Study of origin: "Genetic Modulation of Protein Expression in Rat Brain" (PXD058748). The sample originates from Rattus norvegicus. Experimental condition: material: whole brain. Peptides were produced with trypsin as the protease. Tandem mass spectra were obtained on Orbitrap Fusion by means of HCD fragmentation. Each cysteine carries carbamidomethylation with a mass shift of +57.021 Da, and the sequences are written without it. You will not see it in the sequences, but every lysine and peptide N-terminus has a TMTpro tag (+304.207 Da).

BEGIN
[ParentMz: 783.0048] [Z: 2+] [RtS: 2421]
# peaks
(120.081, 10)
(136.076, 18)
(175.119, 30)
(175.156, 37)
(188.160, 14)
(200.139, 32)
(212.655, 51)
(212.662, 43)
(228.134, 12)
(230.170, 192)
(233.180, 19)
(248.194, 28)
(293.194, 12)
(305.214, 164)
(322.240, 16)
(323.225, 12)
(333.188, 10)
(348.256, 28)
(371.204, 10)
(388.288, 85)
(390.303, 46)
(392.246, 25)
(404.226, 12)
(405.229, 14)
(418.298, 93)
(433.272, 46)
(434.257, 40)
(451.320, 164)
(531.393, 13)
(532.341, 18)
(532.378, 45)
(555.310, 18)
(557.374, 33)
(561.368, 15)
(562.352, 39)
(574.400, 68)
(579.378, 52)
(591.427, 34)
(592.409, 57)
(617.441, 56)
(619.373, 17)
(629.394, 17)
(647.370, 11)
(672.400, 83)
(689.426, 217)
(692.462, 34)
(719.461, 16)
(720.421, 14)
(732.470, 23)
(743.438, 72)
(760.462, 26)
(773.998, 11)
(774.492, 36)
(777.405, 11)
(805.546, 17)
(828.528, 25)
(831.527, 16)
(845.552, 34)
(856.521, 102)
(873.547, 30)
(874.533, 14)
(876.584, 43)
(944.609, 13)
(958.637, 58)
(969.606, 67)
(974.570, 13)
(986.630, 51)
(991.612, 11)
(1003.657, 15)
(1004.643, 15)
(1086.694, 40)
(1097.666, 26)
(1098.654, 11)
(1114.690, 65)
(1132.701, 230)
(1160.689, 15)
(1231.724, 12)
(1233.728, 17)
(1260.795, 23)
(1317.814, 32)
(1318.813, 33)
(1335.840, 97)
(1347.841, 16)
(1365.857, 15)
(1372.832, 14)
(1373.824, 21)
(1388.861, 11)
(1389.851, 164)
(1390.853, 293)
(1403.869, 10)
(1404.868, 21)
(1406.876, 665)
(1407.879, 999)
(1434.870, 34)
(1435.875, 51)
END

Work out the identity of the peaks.
- 451.320: y1 +K
- 579.378: y2 +Q
- 692.462: y3 +I
- 805.546: y4 +L
- 876.584: y5 +A
- 991.612: y6 +D
- 418.298: b1 +I
- 574.400: b2 +R
- 689.426: b3 +D
- 760.462: b4 +A
- 873.547: b5 +L
- 986.630: b6 +I
- 1114.690: b7 +Q
- 561.368: y2-H2O
- 562.352: y2-NH3
- 557.374: b2-NH3
- 672.400: b3-NH3
- 743.438: b4-NH3
- 856.521: b5-NH3
- 969.606: b6-NH3
- 1097.666: b7-NH3
- 390.303: a1
- 732.470: a4
- 845.552: a5
- 958.637: a6
- 1086.694: a7
- 773.998: parent-H2O²⁺
- 774.492: parent-NH3²⁺
- 305.214: tag ion

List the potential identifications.
  IRDALIQK: 99%